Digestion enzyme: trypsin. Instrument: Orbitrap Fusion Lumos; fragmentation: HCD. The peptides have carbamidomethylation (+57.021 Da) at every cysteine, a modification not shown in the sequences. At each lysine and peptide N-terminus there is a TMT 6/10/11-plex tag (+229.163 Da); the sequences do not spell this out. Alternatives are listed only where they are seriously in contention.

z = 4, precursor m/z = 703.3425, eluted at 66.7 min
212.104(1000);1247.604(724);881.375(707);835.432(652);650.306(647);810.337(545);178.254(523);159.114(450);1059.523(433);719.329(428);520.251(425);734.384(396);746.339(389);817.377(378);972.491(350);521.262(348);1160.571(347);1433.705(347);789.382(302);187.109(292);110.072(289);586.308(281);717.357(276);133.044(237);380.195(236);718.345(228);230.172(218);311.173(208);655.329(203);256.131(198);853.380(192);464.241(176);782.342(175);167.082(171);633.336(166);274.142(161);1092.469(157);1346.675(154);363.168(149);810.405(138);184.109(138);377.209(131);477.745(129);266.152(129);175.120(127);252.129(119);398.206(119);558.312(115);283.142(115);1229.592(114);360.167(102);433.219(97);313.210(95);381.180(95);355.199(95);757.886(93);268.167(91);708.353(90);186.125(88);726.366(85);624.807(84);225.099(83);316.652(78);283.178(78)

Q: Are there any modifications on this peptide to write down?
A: Yes, namely oxidation on M1.

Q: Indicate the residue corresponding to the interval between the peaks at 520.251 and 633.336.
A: Measured gap 113.085 versus residue mass 113.084: a match to leucine or isoleucine (L/I).

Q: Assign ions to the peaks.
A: 175.120 [y1]; 433.219 [y5]; 520.251 [y6]; 633.336 [y7]; 734.384 [y8]; 835.432 [y9]; 972.491 [y10]; 1059.523 [y11]; 1160.571 [y12]; 1247.604 [y13]; 1346.675 [y14]; 1433.705 [y15]; 717.357 [y15^2+]; 810.405 [y17^2+]; 377.209 [b1]; 464.241 [b2]; 521.262 [b3]; 650.306 [b4]; 810.337 [b5]; 881.375 [b6]; 1092.469 [b8]; 477.745 [y10-H2O^2+]; 1229.592 [y13-H2O]; 708.353 [y15-H2O^2+]; 757.886 [y16-H2O^2+]; 586.308 [b4-CH4SO]; 746.339 [b5-CH4SO]; 817.377 [b6-CH4SO]; 782.342 [a5]; 853.380 [a6]; 159.114 [int VS-CO]; 184.109 [int PN-CO]; 187.109 [int VS]; 212.104 [int PN]; 225.099 [int SH]; 256.131 [int SVS-H2O]; 274.142 [int SVS]; 283.142 [int APN]; 311.173 [int PNV]; 398.206 [int PNVS]; 110.072 [imm H]; 133.044 [imm C(cam)]; 230.172 [intact tag]

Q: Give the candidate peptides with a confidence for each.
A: {"M[Oxidation]SGECAPNVSVSVSTSHTTISGGGSR": 0.99}